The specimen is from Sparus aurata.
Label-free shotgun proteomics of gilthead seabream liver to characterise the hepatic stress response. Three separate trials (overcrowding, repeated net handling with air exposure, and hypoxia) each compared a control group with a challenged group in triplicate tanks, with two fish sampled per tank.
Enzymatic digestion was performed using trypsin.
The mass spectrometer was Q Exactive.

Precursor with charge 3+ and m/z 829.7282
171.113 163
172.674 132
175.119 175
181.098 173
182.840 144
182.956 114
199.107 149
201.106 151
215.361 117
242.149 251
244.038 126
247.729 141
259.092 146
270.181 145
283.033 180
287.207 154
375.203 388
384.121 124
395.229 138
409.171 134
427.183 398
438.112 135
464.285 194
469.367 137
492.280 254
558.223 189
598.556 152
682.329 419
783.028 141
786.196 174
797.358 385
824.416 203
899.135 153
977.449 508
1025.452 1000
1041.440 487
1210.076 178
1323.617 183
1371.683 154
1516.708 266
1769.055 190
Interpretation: GVIQPAEEM(ox)PPPTVPMDYSWAR, likely, 80% or GVIQPAEEMPPPTVPM(ox)DYSWAR, unlikely, 10%
Assignments (first sequence):
175.119  y1
682.329  y5
797.358  y6
1025.452  y8
270.181  b3
824.416  b8
395.229  internal PPTV
427.183  internal PAEE
492.280  internal PPPTV